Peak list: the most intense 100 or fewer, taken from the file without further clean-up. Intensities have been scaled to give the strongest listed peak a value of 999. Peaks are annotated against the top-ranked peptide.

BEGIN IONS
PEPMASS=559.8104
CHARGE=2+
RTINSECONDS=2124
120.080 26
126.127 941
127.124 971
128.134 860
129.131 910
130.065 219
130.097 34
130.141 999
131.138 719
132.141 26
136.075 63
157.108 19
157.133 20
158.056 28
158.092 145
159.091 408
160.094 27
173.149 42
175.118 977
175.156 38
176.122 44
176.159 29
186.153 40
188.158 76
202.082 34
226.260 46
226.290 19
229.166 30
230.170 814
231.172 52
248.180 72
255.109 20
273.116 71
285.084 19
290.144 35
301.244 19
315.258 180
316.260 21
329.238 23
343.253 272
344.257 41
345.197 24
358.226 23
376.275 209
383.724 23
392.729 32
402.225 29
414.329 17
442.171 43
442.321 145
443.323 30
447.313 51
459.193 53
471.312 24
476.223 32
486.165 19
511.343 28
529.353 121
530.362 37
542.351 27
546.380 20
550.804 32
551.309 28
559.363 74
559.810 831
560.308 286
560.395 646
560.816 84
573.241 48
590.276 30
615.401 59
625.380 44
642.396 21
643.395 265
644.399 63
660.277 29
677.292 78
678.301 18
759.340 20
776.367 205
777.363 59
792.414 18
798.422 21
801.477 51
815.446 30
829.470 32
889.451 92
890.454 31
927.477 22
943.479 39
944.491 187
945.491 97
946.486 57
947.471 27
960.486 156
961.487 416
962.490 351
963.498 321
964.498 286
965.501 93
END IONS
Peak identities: 175.118 = y1 +R; 290.144 = y2 +D; 476.223 = y3 +W; 677.292 = y5 +SN; 776.367 = y6 +V; 343.253 = b1 +(tmt)-I; 442.321 = b2 +V; 529.353 = b3 +S; 643.395 = b4 +N; 829.470 = b5 +W; 157.108 = y1-H2O; 158.092 = y1-NH3; 273.116 = y2-NH3; 459.193 = y3-NH3; 573.241 = y4-NH3; 660.277 = y5-NH3; 759.340 = y6-NH3; 511.343 = b3-H2O; 625.380 = b4-H2O; 927.477 = b6-NH3; 315.258 = a1; 414.329 = a2; 615.401 = a4; 801.477 = a5; 550.804 = p-H2O^2+; 559.810 = p^2+; 202.082 = internal SN; 159.091 = imm(W); 230.170 = intact tag; 126.127 = reporter ion; 127.124 = reporter ion; 128.134 = reporter ion; 129.131 = reporter ion; 130.141 = reporter ion; 131.138 = reporter ion; 132.141 = reporter ion 13C; 160.094 = imm(W) 13C; 176.122 = y1 13C; 231.172 = intact tag 13C; 316.260 = a1 13C; 344.257 = b1 13C; 443.323 = b2 13C; 530.362 = b3 13C; 551.309 = p-H2O^2+ 13C; 560.308 = p^2+ 13C; 644.399 = b4 13C; 678.301 = y5 13C
Putative peptide: (tmt)-IVSNWDR [0.99]
Mods: a TMT 6/10/11-plex tag on the N-terminus
Elemental formula: C47[13C]4H80N13[15N]O14
Precursor error: -1.8 ppm
Matched intensity: 71%
Cleavages seen: 6 of 6
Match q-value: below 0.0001
Source protein: Cell death regulator Aven (AVEN, Q9NQS1)
Residues: 114-120
Observed mass: 1117.606 Da
Stretches of unproven order: none

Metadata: The biological source of the sample is Homo sapiens. Conditions of this sample: strain: SaOS-2; material: osteosarcoma cells; tmt mix: MST4 overexpression and empty vector control, three replicates each. The proteins underwent trypsin digestion. Which instrument and fragmentation? Orbitrap Fusion and HCD.